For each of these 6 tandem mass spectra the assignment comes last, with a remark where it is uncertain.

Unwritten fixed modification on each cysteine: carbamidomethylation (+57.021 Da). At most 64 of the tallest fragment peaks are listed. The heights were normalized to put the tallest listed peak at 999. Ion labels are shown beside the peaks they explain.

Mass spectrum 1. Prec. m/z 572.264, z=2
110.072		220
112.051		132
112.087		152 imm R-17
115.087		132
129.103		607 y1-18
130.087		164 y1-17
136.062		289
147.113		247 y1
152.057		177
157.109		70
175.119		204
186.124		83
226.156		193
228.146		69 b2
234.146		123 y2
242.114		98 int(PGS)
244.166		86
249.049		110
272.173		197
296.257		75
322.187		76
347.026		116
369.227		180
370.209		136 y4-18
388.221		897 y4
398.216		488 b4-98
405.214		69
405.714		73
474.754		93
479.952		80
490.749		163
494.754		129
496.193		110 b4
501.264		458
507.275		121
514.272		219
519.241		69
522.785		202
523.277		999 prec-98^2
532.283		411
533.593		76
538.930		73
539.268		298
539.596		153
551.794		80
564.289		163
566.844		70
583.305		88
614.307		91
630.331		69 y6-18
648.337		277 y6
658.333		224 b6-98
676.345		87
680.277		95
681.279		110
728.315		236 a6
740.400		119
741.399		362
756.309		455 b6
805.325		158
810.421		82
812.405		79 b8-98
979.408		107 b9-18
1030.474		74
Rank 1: ARTS(ph)PYPGSK (prob. 0.90); or ART(ph)SPYPGSK (prob. 0.10)
Monoisotopic mass: 1142.5121 Da
Order taken from the database: A1-R2, T3-S4, P5-Y6, P7-G8

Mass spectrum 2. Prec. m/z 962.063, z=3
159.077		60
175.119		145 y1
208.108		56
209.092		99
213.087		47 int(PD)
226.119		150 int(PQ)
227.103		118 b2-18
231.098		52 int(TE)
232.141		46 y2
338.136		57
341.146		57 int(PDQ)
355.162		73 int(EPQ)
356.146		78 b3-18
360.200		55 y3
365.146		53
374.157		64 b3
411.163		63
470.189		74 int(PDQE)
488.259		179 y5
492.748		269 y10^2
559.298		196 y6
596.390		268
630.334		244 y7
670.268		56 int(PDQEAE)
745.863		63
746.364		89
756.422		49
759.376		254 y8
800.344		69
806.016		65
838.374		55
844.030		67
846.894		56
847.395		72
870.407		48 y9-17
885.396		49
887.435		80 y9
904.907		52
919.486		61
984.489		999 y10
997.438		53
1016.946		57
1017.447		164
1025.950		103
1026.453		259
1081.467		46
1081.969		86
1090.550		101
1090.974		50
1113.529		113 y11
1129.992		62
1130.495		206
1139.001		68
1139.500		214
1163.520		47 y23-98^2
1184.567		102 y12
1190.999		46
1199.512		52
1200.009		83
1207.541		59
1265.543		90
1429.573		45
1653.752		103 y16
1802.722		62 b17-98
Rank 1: (ac)-TTESGSDSES(ph)KPDQEAEPQEAAGAQGR (prob. 0.35); or (ac)-TTESGSDS(ph)ESKPDQEAEPQEAAGAQGR (prob. 0.30); or (ac)-TTESGS(ph)DSESKPDQEAEPQEAAGAQGR (prob. 0.30)

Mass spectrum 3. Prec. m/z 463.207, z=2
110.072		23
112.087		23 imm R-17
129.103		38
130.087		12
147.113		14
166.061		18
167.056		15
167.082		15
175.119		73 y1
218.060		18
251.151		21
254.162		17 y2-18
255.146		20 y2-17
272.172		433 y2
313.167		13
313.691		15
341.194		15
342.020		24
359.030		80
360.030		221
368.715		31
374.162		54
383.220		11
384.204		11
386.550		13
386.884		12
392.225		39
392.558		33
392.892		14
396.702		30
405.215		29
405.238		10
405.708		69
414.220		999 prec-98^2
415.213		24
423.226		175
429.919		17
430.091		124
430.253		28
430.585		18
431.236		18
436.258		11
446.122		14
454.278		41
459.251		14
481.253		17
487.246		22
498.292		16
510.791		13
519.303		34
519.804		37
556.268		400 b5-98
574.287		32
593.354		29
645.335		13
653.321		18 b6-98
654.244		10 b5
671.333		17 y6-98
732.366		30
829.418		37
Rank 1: RT(ph)GMQPR (prob. 0.99)
Monoisotopic mass: 924.4001 Da
Order taken from the database: R1-Q5

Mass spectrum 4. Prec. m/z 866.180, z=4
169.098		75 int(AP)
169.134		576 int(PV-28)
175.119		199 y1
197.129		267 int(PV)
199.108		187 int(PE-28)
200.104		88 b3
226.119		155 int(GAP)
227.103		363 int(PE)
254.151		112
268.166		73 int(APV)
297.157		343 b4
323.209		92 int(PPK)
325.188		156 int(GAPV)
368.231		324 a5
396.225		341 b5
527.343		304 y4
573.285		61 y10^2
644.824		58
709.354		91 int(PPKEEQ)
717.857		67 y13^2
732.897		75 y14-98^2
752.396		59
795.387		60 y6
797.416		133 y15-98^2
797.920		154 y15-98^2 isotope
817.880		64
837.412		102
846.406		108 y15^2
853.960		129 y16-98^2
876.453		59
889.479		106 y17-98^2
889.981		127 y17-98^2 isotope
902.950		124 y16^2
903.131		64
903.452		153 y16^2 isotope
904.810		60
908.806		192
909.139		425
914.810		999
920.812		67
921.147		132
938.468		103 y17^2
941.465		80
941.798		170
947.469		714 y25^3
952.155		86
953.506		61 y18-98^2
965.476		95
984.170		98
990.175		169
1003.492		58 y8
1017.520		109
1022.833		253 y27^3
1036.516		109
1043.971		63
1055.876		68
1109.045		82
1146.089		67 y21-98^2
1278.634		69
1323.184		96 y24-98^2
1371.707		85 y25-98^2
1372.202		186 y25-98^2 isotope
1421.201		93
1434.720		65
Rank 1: AGAPVPEPPKEEQQQALEQFAAAAAHST(ph)PVRR (prob. 0.65); or AGAPVPEPPKEEQQQALEQFAAAAAHS(ph)TPVRR (prob. 0.35)

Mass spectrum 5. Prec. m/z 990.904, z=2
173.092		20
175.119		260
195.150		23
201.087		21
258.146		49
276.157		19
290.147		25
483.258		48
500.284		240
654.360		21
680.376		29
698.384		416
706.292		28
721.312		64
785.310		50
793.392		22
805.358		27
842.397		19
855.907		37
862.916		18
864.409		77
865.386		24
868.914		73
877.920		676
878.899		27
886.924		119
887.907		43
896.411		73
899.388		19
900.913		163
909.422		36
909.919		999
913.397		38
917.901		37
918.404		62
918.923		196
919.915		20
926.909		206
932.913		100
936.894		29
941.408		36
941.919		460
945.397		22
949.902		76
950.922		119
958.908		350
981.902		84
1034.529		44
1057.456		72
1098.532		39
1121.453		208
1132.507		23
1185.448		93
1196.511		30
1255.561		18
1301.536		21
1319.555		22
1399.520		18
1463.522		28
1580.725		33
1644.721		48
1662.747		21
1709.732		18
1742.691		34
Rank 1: none found

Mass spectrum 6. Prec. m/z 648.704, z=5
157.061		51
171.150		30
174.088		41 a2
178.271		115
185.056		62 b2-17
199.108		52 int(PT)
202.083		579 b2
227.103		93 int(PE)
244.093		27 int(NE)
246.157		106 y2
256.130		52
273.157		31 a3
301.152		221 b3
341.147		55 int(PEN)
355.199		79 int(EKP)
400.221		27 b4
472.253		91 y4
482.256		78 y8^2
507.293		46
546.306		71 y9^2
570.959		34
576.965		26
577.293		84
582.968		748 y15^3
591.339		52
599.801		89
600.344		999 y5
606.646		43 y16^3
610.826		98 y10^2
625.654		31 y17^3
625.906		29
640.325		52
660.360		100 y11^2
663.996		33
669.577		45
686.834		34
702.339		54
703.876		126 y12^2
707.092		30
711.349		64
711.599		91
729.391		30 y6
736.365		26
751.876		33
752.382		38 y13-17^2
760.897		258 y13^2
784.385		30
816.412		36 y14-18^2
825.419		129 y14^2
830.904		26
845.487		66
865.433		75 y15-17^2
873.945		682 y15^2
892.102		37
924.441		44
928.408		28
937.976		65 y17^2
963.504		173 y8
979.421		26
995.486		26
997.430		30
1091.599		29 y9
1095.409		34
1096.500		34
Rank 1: SNVVS(ph)PTKNEDNGAPENSVEKPHEKPEAR (prob. 0.95); or SNVVSPT(ph)KNEDNGAPENSVEKPHEKPEAR (prob. 0.05)
Monoisotopic mass: 3238.4892 Da
Order taken from the database: S1-N2, S5-N12, P22-H23, P26-E27, A28-R29

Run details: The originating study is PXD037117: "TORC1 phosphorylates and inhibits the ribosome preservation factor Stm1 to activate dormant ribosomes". The study's record names Saccharomyces cerevisiae and Homo sapiens. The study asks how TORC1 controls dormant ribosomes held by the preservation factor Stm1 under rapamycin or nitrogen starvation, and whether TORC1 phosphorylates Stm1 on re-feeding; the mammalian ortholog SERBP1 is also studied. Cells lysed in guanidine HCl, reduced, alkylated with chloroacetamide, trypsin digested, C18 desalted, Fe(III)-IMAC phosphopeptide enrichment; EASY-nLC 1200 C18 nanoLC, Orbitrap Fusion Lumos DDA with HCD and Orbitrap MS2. Which instrument? Orbitrap Fusion Lumos.